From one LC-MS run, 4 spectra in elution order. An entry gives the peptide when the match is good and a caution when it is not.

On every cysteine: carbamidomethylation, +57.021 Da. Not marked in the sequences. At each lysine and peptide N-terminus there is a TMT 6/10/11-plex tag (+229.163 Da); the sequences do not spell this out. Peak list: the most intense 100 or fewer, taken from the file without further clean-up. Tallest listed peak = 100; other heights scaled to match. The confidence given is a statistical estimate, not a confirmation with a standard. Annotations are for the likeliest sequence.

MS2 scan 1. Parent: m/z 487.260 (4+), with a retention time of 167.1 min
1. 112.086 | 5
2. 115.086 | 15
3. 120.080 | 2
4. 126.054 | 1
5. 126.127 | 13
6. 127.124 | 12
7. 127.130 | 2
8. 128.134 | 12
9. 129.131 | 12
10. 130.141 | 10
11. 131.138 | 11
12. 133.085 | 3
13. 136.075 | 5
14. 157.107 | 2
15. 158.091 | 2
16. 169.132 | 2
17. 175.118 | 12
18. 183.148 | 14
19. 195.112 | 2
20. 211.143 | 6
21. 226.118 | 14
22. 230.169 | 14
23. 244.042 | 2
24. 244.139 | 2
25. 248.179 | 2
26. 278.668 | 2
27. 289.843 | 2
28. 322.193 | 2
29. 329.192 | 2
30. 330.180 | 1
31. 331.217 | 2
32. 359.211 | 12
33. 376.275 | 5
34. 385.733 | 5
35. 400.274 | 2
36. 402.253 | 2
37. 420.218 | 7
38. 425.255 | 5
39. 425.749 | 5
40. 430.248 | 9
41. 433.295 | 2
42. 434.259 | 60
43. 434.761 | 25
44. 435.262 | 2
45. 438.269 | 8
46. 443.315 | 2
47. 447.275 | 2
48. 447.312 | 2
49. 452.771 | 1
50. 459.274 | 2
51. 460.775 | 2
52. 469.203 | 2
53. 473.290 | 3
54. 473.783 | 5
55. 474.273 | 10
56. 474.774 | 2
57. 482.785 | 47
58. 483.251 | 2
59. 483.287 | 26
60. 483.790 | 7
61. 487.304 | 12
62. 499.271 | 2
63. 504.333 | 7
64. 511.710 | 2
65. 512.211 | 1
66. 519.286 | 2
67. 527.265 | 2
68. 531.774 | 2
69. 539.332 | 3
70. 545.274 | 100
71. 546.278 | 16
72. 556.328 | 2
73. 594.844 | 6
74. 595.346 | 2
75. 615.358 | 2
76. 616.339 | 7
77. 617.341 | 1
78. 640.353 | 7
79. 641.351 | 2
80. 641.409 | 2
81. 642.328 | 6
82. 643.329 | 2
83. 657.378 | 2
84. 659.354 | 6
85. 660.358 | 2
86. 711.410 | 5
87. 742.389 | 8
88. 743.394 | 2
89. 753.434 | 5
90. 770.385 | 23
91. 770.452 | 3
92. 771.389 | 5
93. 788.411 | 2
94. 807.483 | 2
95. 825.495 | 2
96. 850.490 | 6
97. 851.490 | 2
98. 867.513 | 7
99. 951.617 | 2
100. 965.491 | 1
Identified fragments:
| m/z | ion |
|---|---|
| 112.086 | Imm-R-NH3 |
| 126.127 | reporter |
| 127.124 | reporter |
| 127.130 | reporter |
| 128.134 | reporter |
| 129.131 | reporter |
| 130.141 | reporter |
| 131.138 | reporter |
| 157.107 | y(1)-H2O |
| 158.091 | y(1)-NH3 |
| 175.118 | y(1) |
| 183.148 | int. LP-CO |
| 195.112 | int. PP |
| 211.143 | int. LP |
| 226.118 | int. PQ |
| 230.169 | tag ion |
| 244.139 | y(2)-H3PO4 |
| 278.668 | y(5)-H3PO4^2 |
| 329.192 | y(6)-H3PO4^2 |
| 331.217 | a(1) |
| 359.211 | b(1) |
| 385.733 | y(7)-H3PO4^2 |
| 402.253 | a(2) |
| 430.248 | b(2) |
| 434.259 | y(8)-H3PO4^2 |
| 434.761 | y(8)-H3PO4^2+i |
| 435.262 | y(8)-H3PO4^2+2i |
| 482.785 | y(9)-H3PO4^2 |
| 483.251 | y(8)^2 |
| 483.287 | y(9)-H3PO4^2+i |
| 483.790 | y(9)-H3PO4^2+2i |
| 527.265 | b(3)-H2O |
| 531.774 | y(9)^2 |
| 539.332 | y(10)-H3PO4^2 |
| 545.274 | b(3) |
| 546.278 | b(3)+i |
| 556.328 | y(5)-H3PO4 |
| 642.328 | b(4) |
| 643.329 | b(4)+i |
| 657.378 | y(6)-H3PO4 |
| 742.389 | a(5) |
| 743.394 | a(5)+i |
| 770.385 | b(5) |
| 771.389 | b(5)+i |
| 867.513 | y(8)-H3PO4 |
| 965.491 | y(8) |
First choice: EADPQLPPLTGVRS(+79.97)R selected as M+1 (very strong)
Mods: phosphorylation on S14 | Theoretical neutral mass: 1944.0033 Da | Share of listed intensity explained: 73% | Bonds covered: 8 of 14 | Protein: Uncharacterized protein (CHLRE_12g545850v5, A8IY81) | Order not fixed by the main ion series: P8-S14

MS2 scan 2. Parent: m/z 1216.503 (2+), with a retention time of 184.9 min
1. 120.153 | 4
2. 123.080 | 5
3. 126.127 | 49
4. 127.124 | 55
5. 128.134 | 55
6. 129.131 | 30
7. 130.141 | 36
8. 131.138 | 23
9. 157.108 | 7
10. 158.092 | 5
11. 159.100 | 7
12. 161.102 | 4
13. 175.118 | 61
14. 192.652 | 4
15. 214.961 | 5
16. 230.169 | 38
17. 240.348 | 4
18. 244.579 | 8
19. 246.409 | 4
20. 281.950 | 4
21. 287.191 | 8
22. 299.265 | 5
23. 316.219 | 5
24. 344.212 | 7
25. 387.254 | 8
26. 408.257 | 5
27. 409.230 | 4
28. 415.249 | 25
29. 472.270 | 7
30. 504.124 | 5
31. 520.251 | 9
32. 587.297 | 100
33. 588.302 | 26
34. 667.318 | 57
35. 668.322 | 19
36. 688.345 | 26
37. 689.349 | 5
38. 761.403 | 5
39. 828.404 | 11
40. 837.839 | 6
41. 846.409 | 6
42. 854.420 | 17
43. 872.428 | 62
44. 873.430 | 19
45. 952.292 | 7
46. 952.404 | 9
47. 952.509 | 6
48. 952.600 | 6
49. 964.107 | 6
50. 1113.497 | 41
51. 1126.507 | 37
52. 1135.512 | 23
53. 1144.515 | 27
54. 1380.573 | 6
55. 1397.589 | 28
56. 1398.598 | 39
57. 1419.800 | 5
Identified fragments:
| m/z | ion |
|---|---|
| 126.127 | reporter |
| 127.124 | reporter |
| 128.134 | reporter |
| 129.131 | reporter |
| 130.141 | reporter |
| 131.138 | reporter |
| 157.108 | y(1)-H2O |
| 158.092 | y(1)-NH3 |
| 175.118 | y(1) |
| 230.169 | tag ion |
| 287.191 | b(1) |
| 316.219 | a(2) |
| 344.212 | b(2) |
| 387.254 | a(3) |
| 415.249 | b(3) |
| 472.270 | b(4) |
| 520.251 | y(4)-CH4SO |
| 587.297 | b(5) |
| 588.302 | b(5)+i |
| 667.318 | y(5)-CH4SO |
| 668.322 | y(5)-CH4SO+i |
| 688.345 | b(6) |
| 689.349 | b(6)+i |
| 872.428 | b(8)-H3PO4 |
| 873.430 | b(8)-H3PO4+i |
| 1397.589 | y(12)-CH4SO |
| 1398.598 | y(12)-CH4SO+i |
First choice: GGAGDTTT(+79.97)PNSETSDFFM(+15.99)DR selected as M+1 (weak); or GGAGDTT(+79.97)TPNSETSDFFM(+15.99)DR selected as M+1 (very weak); or GGAGDTTTPNS(+79.97)ETSDFFM(+15.99)DR selected as M+1 (very weak); or GGAGDTTTPNSETS(+79.97)DFFM(+15.99)DR selected as M+1 (very weak)
Protein: Dynein axonemal intermediate chain 4 (BOP5, Q5XPS1)

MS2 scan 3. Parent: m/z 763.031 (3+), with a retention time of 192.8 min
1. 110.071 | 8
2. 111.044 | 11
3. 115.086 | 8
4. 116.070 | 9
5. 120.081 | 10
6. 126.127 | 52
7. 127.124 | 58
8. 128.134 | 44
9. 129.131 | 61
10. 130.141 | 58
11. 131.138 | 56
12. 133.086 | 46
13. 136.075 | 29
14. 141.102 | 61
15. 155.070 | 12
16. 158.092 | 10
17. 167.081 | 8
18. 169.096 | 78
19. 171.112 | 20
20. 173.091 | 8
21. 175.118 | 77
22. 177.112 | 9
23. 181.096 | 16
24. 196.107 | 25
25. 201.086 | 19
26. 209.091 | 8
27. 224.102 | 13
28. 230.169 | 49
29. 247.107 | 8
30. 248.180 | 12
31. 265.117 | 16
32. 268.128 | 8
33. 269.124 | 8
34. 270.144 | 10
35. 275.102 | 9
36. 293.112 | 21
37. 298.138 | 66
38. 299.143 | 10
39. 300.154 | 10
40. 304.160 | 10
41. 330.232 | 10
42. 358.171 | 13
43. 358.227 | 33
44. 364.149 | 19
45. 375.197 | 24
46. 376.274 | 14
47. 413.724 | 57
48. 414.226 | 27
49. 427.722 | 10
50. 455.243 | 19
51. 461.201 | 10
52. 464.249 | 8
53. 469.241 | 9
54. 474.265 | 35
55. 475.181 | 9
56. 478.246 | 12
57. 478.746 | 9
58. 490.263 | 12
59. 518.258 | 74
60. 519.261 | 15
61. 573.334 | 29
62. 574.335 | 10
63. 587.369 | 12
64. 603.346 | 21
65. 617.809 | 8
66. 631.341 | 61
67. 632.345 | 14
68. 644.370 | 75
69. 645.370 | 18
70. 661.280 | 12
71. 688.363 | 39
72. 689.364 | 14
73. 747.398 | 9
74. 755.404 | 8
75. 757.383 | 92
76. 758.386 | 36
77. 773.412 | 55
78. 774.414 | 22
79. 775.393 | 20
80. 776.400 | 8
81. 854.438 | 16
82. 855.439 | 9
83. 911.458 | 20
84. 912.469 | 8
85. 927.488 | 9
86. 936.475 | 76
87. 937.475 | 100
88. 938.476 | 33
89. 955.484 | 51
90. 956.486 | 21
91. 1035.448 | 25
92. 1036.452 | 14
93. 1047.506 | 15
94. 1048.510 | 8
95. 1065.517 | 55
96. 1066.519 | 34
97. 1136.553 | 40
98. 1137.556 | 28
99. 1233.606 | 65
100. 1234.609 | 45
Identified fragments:
| m/z | ion |
|---|---|
| 126.127 | reporter |
| 127.124 | reporter |
| 128.134 | reporter |
| 129.131 | reporter |
| 130.141 | reporter |
| 131.138 | reporter |
| 136.075 | Imm-Y |
| 141.102 | int. PA-CO |
| 158.092 | y(1)-NH3 |
| 169.096 | int. PA |
| 171.112 | int. LG |
| 173.091 | int. AE-CO |
| 175.118 | y(1) |
| 201.086 | int. AE |
| 230.169 | tag ion |
| 265.117 | int. EY-CO |
| 270.144 | int. TPA |
| 275.102 | int. EY-H2O |
| 293.112 | int. EY |
| 298.138 | int. PAE |
| 299.143 | int. PAE+i |
| 300.154 | int. EAV |
| 304.160 | y(2) |
| 330.232 | a(1) |
| 358.171 | y(3)-NH3 |
| 358.227 | b(1) |
| 364.149 | int. AEY |
| 375.197 | y(3) |
| 461.201 | int. PAEY |
| 474.265 | y(4) |
| 490.263 | a(2) |
| 518.258 | b(2) |
| 519.261 | b(2)+i |
| 573.334 | y(5) |
| 574.335 | y(5)+i |
| 603.346 | a(3) |
| 631.341 | b(3) |
| 632.345 | b(3)+i |
| 644.370 | y(6) |
| 645.370 | y(6)+i |
| 661.280 | int. PAEYEA |
| 688.363 | b(4) |
| 689.364 | b(4)+i |
| 755.404 | y(7)-H2O |
| 757.383 | b(5)-H3PO4 |
| 758.386 | b(5)-H3PO4+i |
| 773.412 | y(7) |
| 774.414 | y(7)+i |
| 854.438 | b(6)-H3PO4 |
| 855.439 | b(6)-H3PO4+i |
| 936.475 | y(8) |
| 937.475 | y(8)+i |
| 938.476 | y(8)+2i |
| 955.484 | b(7)-H3PO4 |
| 956.486 | b(7)-H3PO4+i |
| 1035.448 | b(7)-H2O |
| 1036.452 | b(7)-H2O+i |
| 1047.506 | y(9)-H2O |
| 1048.510 | y(9)-H2O+i |
| 1065.517 | y(9) |
| 1066.519 | y(9)+i |
| 1136.553 | y(10) |
| 1137.556 | y(10)+i |
| 1233.606 | y(11) |
| 1234.609 | y(11)+i |
First choice: QCLGS(+79.97)PTPAEYEAVVAER selected as M+1 (weak); or QCLGSPT(+79.97)PAEYEAVVAER selected as M+1 (weak)
Protein: Flagellar associated protein 174 (CHLRE_02g105950v5, A8I439)

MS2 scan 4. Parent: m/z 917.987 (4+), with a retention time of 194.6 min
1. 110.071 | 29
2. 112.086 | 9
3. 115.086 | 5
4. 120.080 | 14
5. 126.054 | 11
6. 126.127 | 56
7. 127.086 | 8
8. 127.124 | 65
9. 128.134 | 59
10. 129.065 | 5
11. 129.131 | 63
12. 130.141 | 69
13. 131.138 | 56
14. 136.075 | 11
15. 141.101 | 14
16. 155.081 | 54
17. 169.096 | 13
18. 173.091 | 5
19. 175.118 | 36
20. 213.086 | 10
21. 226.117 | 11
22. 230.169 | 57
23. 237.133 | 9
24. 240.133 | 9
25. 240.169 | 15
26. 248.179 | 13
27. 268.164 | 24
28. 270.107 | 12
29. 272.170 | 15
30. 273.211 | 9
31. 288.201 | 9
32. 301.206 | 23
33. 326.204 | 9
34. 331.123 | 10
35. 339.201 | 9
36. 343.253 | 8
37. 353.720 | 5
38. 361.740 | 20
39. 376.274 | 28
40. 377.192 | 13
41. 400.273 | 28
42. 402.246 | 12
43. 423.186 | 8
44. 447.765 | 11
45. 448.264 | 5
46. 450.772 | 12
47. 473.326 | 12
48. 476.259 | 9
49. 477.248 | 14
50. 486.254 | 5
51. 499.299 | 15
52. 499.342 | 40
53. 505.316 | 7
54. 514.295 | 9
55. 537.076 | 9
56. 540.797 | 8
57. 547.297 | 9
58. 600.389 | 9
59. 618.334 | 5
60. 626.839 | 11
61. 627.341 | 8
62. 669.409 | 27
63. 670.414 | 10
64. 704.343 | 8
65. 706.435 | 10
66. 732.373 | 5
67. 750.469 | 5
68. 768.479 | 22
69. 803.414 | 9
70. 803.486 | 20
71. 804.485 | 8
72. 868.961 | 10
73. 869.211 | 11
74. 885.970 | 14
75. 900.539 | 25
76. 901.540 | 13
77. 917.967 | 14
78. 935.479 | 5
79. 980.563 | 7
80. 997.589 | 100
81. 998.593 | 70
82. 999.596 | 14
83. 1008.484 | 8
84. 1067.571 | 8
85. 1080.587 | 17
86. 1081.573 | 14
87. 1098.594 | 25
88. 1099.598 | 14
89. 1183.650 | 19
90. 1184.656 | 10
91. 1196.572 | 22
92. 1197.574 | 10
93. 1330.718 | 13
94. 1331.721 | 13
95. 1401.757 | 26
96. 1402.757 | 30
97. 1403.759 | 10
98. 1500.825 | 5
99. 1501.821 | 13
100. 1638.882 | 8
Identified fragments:
| m/z | ion |
|---|---|
| 110.071 | Imm-H |
| 112.086 | Imm-R-NH3 |
| 120.080 | Imm-F |
| 126.127 | reporter |
| 127.086 | int. PG-CO |
| 127.124 | reporter |
| 128.134 | reporter |
| 129.065 | int. GA |
| 129.131 | reporter |
| 130.141 | reporter |
| 131.138 | reporter |
| 141.101 | int. AP-CO |
| 155.081 | int. PG |
| 169.096 | int. AP |
| 175.118 | y(1) |
| 213.086 | int. DP |
| 226.117 | int. GAP |
| 230.169 | tag ion |
| 237.133 | int. HV |
| 240.133 | int. APA |
| 268.164 | int. PGL |
| 270.107 | int. DPG |
| 273.211 | a(1) |
| 288.201 | y(2) |
| 301.206 | b(1) |
| 331.123 | int. SGAD |
| 339.201 | int. PGLA |
| 353.720 | y(6)^2 |
| 377.192 | int. PAAH |
| 400.273 | b(2) |
| 402.246 | y(7)^2 |
| 450.772 | y(8)^2 |
| 476.259 | int. PAAHV |
| 499.299 | y(9)^2 |
| 499.342 | b(3) |
| 547.297 | int. PAAHVA |
| 600.389 | b(4) |
| 669.409 | b(5)-H3PO4 |
| 670.414 | b(5)-H3PO4+i |
| 706.435 | y(6) |
| 768.479 | b(6)-H3PO4 |
| 803.486 | y(7) |
| 804.485 | y(7)+i |
| 900.539 | y(8) |
| 901.540 | y(8)+i |
| 935.479 | b(7)-H2O |
| 980.563 | y(9)-NH3 |
| 997.589 | y(9) |
| 998.593 | y(9)+i |
| 999.596 | y(9)+2i |
| 1098.594 | b(10)-H3PO4 |
| 1099.598 | b(10)-H3PO4+i |
| 1183.650 | y(11) |
| 1184.656 | y(11)+i |
| 1196.572 | b(10) |
| 1197.574 | b(10)+i |
| 1330.718 | y(12) |
| 1331.721 | y(12)+i |
| 1401.757 | y(13) |
| 1402.757 | y(13)+i |
| 1403.759 | y(13)+2i |
| 1500.825 | y(14) |
| 1501.821 | y(14)+i |
First choice: AVVTS(+79.97)VSGADPGLAGAGAPAAHVAFGEPPPPLAHLR selected as M+2 (strong)
Mods: phosphorylation on S5 | Theoretical neutral mass: 3665.8922 Da | Share of listed intensity explained: 79% | Bonds covered: 15 of 35 | Protein: VIT domain-containing protein (CHLRE_06g297800v5, A0A2K3DQQ3) | Order not fixed by the main ion series: S5-D10, P11-H22, G26-E27, P31-H34

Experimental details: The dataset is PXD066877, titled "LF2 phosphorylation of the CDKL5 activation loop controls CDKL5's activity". The origin of the sample is Chlamydomonas reinhardtii. Sample conditions: method: TMT 6-plex, Q Exactive Plus. Protein digestion was performed with trypsin. Ions fragmented via HCD.